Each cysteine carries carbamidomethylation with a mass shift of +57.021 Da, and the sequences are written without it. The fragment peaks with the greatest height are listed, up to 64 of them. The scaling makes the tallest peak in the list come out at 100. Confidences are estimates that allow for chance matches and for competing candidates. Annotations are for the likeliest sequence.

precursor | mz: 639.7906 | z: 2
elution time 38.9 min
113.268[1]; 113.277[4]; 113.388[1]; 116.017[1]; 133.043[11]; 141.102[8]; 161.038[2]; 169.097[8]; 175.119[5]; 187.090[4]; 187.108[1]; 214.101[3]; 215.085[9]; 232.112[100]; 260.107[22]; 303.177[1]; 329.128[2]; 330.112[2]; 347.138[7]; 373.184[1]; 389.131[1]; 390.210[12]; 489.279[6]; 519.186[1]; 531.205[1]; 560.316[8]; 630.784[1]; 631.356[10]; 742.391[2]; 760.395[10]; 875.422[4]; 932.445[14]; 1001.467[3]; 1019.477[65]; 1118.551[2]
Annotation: {"133.043": "a1", "169.097": "internal VS-H2O", "175.119": "y1", "187.108": "internal VS", "232.112": "a2", "260.107": "b2", "303.177": "y2", "329.128": "b3-H2O", "347.138": "b3", "373.184": "y3-NH3", "389.131": "internal SGDE", "390.210": "y3", "489.279": "y4", "519.186": "b5", "560.316": "y5", "630.784": "precursor-H2O^2+", "631.356": "y6", "742.391": "y7-H2O", "760.395": "y7", "875.422": "y8", "932.445": "y9", "1001.467": "y10-H2O", "1019.477": "y10", "1118.551": "y11"}
First choice: CVSGDEAAVSQR [confident, 99%]
Mods: only the fixed ones
Chemical formula: C49H83N17O21S
Calculated mass: 1277.5670 Da
Error: -0.3 ppm
Explained intensity: 89%
Backbone bonds with an ion: 11 of 11
Precursor neutral mass: 1277.567 Da

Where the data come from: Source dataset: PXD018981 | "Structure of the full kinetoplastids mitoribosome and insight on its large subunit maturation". Species listed for the study: Leishmania tarentolae and Trypanosoma cruzi cruzi. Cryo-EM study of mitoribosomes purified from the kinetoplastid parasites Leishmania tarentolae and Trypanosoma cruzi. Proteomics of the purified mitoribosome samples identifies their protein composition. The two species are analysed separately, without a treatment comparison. Digestion was done with trypsin. Spectra were recorded on Q Exactive using HCD fragmentation.